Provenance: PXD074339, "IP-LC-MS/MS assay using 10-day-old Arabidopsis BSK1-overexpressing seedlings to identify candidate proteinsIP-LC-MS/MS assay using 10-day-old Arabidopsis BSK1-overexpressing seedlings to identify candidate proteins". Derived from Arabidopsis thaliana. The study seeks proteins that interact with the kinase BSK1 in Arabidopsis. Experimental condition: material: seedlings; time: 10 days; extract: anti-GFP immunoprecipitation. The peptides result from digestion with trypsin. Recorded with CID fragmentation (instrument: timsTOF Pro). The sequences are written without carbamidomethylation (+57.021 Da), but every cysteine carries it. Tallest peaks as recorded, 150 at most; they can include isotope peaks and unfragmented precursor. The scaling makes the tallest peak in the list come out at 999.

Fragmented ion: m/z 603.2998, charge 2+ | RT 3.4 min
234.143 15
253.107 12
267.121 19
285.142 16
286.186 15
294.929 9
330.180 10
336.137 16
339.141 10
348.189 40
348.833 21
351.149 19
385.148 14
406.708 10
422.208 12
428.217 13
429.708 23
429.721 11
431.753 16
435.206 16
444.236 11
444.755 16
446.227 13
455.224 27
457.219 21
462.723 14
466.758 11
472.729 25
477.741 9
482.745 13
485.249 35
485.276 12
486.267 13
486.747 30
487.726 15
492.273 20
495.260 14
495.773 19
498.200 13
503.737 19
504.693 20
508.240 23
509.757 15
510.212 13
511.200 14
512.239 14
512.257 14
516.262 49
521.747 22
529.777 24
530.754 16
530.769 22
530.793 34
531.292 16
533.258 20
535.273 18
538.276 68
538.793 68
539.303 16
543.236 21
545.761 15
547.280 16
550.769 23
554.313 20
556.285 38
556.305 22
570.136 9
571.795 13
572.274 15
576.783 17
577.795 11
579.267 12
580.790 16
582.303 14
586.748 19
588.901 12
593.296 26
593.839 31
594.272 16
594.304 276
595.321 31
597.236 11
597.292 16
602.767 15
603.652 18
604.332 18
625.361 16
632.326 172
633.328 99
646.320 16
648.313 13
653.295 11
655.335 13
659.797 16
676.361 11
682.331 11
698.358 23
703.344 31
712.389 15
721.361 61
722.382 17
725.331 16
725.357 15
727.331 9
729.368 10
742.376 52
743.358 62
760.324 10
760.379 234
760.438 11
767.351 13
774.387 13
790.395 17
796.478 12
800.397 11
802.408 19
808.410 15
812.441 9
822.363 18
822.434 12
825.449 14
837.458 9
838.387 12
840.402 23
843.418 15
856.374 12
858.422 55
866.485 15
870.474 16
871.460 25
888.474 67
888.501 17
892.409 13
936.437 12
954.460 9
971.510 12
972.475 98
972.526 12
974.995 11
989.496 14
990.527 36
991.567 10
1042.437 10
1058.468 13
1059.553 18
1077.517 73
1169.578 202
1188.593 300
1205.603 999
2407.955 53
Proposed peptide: ESTKQFHNSK
Probability correct: 99%
Modified residues: none
Elemental formula: C51H80N16O18
Theoretical neutral mass: 1204.5836 Da
Precursor mass error: +1.2 ppm
Intensity explained: 50%
Bond coverage: 7 of 9
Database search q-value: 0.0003
Neutral mass: 1204.585 Da
Stretches of unproven order: E1-S2, S9-K10
Identified fragments: p at 1205.603, p-H2O^2+ at 594.304, y6 at 760.379, y5 at 632.326, y5 isotope at 633.328, y8-NH3 at 972.475, y7 at 888.474, y6-NH3 at 743.358, b6 at 721.361, b7 at 858.422, y6-H2O at 742.376, y3 at 348.189, b5-H2O at 556.285, y4 at 485.249, b6-H2O at 703.344, y8-NH3^2+ at 486.747, y7-NH3 at 871.460, y9-H2O^2+ at 529.777, b7^2+ at 429.708, b7-H2O at 840.402, y7-H2O at 870.474, y2 at 234.143, y8^2+ at 495.260, b4 at 446.227, b4-H2O at 428.217, y8-H2O^2+ at 486.267, y8-H2O at 971.510, int HNS at 339.141, y3-H2O at 330.180, b8-H2O at 954.460